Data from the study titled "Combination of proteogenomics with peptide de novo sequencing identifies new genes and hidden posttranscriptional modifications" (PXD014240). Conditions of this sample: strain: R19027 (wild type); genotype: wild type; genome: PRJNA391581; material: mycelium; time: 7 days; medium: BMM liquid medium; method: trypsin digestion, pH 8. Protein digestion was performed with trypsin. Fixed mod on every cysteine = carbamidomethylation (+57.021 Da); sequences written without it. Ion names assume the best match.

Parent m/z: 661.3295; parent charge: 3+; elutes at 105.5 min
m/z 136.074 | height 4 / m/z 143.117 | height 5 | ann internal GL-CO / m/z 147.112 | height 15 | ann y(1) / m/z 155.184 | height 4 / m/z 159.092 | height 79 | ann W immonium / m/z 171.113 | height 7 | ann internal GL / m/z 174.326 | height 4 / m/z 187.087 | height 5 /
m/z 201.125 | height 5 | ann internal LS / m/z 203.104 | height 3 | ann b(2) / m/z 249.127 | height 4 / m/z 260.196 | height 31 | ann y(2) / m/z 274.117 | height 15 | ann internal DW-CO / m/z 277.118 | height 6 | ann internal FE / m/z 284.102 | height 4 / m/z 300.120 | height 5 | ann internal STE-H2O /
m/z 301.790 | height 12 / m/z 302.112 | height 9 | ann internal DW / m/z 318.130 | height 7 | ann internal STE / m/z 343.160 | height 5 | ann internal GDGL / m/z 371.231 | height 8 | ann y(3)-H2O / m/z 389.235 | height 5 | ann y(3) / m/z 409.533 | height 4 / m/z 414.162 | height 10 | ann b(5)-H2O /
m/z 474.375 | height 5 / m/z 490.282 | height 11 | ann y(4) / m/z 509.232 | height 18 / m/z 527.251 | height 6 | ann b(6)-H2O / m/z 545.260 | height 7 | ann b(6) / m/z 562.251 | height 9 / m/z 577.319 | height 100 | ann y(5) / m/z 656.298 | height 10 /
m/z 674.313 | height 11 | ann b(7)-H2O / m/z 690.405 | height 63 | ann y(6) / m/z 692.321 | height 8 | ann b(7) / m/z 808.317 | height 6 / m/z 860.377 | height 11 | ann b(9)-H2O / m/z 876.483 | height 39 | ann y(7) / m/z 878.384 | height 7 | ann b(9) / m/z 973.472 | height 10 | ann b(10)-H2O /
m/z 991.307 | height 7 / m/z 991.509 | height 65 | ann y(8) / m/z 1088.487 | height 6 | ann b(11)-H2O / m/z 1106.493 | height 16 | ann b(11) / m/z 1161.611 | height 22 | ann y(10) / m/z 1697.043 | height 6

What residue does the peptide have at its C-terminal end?
K, that is, lysine.

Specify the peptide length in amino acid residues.
It has 18 residues.

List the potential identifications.
TTGDGLFEGLDWLSTELK
Reliability: 0.98

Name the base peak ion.
m/z 577.319 = y(5); the last 5 residues (STELK), charge 1+.

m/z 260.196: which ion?
Assignment for m/z 260.196: y(2), i.e. the last 2 residues (LK), charge 1+.

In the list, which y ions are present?
y1, y2, y3, y4, y5, y6, y7, y8 and y10.